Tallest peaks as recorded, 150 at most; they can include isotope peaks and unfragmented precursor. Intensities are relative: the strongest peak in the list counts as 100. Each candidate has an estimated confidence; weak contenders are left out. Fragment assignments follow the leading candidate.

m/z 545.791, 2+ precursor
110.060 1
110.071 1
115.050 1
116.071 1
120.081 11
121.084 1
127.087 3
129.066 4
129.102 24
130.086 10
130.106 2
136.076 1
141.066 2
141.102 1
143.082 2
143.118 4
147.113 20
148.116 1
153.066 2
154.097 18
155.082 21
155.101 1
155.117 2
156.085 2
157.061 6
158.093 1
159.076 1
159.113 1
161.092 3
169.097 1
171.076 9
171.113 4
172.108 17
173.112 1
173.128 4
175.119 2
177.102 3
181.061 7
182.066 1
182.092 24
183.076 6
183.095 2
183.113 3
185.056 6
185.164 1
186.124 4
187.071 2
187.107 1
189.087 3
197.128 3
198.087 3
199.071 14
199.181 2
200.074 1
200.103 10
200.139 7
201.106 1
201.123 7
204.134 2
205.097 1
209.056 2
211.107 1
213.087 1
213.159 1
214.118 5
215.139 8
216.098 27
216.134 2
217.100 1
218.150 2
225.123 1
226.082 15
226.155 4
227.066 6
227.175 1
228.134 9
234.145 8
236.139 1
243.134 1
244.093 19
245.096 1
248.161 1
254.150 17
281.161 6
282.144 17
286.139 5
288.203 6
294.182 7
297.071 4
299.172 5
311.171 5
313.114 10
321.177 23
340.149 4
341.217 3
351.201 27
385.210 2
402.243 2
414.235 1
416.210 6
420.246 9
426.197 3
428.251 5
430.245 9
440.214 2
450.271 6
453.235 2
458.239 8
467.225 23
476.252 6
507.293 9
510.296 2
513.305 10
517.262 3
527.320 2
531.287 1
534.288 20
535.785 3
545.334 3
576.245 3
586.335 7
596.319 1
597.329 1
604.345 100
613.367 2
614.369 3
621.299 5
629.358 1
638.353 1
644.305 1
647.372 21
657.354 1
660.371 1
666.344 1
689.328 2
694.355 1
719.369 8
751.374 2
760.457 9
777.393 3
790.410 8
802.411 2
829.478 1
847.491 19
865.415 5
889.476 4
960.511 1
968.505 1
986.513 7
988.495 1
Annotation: 216.098 a_2; 129.102 y_1-H2O; 321.177 y_3; 647.372 y_6; 534.288 y_5; 147.113 y_1; 847.491 y_8; 244.093 b_2; 226.082 b_2-H2O; 130.086 y_1-NH3; 313.114 b_3-H2O; 420.246 y_4; 760.457 y_7; 234.145 y_2; 227.066 b_2-NH3; 428.251 internal SLLN; 426.197 b_4-H2O; 341.217 internal LLN; 517.262 y_5-NH3; 216.134 y_2-H2O; 130.106 y_1-H2O 13C; 217.100 a_2 13C; 414.235 internal LNVS; 829.478 y_8-H2O; 245.096 b_2 13C; 148.116 y_1 13C; 629.358 y_6-H2O
Candidate peptides: {"NESLLNVSSK": 0.99}
Calculated mass: 1089.5666 Da | Bonds covered: 8 of 9 | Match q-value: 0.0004 | Observed mass: 1089.567 Da

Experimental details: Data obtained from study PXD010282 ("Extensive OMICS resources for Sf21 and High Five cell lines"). Species listed for the study: Spodoptera frugiperda and Trichoplusia ni. Digestion protease: trypsin. Where isotope peaks gave a fragment's charge, it was converted to its singly charged m/z.